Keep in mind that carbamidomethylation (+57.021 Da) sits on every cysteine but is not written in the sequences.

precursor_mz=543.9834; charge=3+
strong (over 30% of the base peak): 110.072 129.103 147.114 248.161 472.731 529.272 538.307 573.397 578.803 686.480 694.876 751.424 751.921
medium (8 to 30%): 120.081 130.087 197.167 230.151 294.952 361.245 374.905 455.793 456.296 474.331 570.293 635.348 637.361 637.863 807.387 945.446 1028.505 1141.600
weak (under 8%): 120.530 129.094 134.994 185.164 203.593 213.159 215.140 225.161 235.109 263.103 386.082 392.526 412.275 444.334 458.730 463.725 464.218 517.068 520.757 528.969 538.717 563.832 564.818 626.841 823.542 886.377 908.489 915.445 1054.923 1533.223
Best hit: KLN(deam)FSESHLVIITK, probability 99%
PTMs: deamidation on N3
Calculated monoisotopic mass: 1628.9138 Da
Neutral mass: 1628.928 Da
Order taken from the database: S5-E6
Peak assignments: y1 147.11 | y2 248.16 | y3 361.25 | y4 474.33 | y5 573.40 | y6 686.48 | y7 823.54 | y7++ 412.28 | y8++ 455.79 | y10++ 563.83 | y11++ 637.36 | y12++ 694.88 | y13++ 751.42 | b7 807.39 | b8++ 472.73 | b9++ 529.27 | b10++ 578.80 | b11++ 635.35 | y1-H2O 129.10 | y1-NH3 130.09 | y2-H2O 230.15 | b2-NH3 225.16 | b8-H2O++ 463.73 | b8-NH3++ 464.22 | b9-NH3++ 520.76 | b10-NH3++ 570.29 | b11-NH3++ 626.84 | prec-NH3+++ 538.31 | LV-CO internal 185.16 | LV internal 213.16 | IT internal 215.14 | FS internal 235.11 | N(deam)F internal 263.10 | imm(H) 110.07 | imm(F) 120.08 | y8++ iso1 456.30 | y13++ iso1 751.92

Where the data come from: Organism of origin: Homo sapiens. Digested with trypsin. The spectra were recorded with HCD fragmentation.